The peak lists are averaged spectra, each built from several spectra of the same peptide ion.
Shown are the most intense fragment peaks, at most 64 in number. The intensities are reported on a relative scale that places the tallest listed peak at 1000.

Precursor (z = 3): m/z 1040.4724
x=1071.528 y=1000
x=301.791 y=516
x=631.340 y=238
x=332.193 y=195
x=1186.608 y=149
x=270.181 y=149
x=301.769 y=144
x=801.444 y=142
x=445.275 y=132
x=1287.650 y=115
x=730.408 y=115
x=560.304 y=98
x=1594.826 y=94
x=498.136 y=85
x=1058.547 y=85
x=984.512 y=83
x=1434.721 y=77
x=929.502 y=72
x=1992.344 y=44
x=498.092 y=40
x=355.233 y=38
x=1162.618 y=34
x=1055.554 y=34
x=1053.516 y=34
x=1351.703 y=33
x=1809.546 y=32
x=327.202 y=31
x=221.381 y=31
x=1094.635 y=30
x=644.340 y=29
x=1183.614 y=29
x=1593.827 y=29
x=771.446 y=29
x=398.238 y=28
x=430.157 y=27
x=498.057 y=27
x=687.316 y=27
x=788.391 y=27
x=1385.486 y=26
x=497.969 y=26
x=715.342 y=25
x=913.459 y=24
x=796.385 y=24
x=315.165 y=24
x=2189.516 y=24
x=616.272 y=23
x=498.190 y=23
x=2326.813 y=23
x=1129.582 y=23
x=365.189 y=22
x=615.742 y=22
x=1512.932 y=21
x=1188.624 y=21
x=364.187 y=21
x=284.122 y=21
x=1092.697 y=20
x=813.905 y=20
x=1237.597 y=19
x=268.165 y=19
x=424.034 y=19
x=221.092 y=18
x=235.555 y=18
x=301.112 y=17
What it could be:
  VVGAM[Oxidation]SGPVAQY[Phospho]GDQEFTGAEQAVADINAK (confidence 60%)
  VVGAM[Oxidation]S[Phospho]GPVAQYGDQEFTGAEQAVADINAK (confidence 30%)
Too few site-determining ions to place the modification firmly.
Source protein: Leu/Ile/Val-binding protein (livJ, P0AD96)
Fragment ions (top candidate): y6 = 631.34, y3 = 332.19, y12 = 1186.61, y8 = 801.44, y4 = 445.28, y13 = 1287.65, y7 = 730.41, y5 = 560.30, y10 = 1058.55, y14 = 1434.72, y9 = 929.50, b4 = 327.20, int GDQE = 430.16, b8 = 715.34, y3-NH3 = 315.17, y11 = 1129.58, int PVA = 268.17, int GDQ = 301.11

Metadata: The sample material stems from Escherichia coli. Fragmentation type: HCD.